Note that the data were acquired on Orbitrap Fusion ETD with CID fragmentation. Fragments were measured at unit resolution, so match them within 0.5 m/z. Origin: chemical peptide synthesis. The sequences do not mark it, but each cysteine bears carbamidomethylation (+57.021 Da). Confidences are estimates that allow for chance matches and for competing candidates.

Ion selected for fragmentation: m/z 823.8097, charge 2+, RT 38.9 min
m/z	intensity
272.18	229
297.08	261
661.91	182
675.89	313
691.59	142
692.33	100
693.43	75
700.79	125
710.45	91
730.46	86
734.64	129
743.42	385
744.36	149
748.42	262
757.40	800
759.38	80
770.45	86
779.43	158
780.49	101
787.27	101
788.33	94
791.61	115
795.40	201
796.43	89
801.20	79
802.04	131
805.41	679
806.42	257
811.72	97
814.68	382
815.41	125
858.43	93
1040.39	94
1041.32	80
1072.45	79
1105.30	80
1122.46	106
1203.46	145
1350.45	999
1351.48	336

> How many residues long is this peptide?
Residues: 12.

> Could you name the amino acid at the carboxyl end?
Aspartate, D.

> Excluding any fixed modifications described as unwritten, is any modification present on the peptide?
Modifications to report: none.

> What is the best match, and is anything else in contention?
MDYDSYQHYFYD (confidence 0.99)

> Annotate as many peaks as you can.
mz,ion
1350.45,b10
757.40,b11^2+
814.68,p-H2O^2+
1351.48,b10 iso1
675.89,b10^2+
297.08,y2
1203.46,b9
700.79,y10^2+
1122.46,y8
1040.39,b8

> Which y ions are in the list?
y2, y8 and y10.